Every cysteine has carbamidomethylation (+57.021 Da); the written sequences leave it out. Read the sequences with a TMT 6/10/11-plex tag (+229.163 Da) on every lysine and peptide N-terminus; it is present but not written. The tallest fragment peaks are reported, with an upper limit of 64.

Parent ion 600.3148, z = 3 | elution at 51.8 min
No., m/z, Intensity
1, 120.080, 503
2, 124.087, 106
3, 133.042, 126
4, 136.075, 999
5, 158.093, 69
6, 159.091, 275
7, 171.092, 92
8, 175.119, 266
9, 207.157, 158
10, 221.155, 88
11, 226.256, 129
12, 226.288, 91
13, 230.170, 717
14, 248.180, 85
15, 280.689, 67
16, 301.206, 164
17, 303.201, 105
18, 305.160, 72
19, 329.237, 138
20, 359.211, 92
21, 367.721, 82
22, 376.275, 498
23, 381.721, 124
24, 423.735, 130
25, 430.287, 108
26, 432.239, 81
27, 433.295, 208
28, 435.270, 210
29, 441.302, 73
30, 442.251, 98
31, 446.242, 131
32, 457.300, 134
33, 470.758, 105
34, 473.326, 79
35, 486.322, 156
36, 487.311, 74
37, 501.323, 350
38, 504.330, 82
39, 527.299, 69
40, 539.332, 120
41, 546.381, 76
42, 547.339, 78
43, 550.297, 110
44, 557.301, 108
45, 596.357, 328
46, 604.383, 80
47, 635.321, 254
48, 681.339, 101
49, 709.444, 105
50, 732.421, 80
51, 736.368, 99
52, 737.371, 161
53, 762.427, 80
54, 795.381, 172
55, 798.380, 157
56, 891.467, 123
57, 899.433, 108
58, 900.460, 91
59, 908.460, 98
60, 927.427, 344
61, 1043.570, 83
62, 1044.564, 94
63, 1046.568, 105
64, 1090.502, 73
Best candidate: FEEYEYLGYK
Confidence: 0.99
Competing matches: nothing close
Modifications: only the fixed ones
Share of listed intensity explained: 41%
Bonds covered: 7 of 9
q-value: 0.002
Source protein: Prolyl 3-hydroxylase 2 (P3H2, Q8IVL5)
Species: Homo sapiens
Observed mass: 1797.923 Da
Order not fixed by the main ion series: F1-E3
Fragment ions: 120.080 (imm(F)), 136.075 (imm(Y)), 230.170 (whole tag), 376.275 (y1), 539.332 (y2), 596.357 (y3), 635.321 (b3), 709.444 (y4), 798.380 (b4), 899.433 (a5), 927.427 (b5), 1090.502 (b6)

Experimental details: The biological material was derived from Homo sapiens. Recorded for this sample: strain: SaOS-2; material: osteosarcoma cells; tmt mix: MST4 overexpression and empty vector control, three replicates each. Enzyme used for proteolysis: trypsin. Setup: Orbitrap Fusion, HCD.